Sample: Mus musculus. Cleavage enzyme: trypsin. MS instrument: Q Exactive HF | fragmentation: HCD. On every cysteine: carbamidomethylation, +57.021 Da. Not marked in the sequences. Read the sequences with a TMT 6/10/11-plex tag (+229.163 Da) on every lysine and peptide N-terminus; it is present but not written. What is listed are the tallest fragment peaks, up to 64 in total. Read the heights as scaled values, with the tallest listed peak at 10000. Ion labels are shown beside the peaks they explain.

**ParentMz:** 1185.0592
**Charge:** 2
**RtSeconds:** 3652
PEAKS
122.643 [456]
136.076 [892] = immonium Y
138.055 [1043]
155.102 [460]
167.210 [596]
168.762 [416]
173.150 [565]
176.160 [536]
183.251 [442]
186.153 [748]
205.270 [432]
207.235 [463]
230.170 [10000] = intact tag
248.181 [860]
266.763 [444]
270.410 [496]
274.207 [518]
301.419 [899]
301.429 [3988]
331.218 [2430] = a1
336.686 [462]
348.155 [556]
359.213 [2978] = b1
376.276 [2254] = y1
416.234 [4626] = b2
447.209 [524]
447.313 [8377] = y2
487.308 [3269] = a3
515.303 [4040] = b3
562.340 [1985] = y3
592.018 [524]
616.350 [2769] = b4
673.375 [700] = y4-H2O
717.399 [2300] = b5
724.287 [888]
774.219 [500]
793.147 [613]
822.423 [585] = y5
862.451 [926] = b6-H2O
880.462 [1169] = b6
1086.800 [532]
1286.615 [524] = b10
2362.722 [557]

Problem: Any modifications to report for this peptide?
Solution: No, none.

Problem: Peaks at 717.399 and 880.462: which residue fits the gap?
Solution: Here the gap is 163.063, a match for tyrosine (Y) with its residue mass of 163.063.

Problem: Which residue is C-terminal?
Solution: Lysine [K].

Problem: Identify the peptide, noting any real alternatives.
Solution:
- EGVTTYFSGDCTMEDAK (prob. 99%)

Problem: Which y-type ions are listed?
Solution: y1, y2, y3 and y5.

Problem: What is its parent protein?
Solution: Dipeptidyl peptidase 3 (Dpp3, Q99KK7), residues 166 to 182 (not unique: other genes encoding it, 1).

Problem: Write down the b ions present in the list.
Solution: b1, b2, b3, b4, b5, b6 and b10.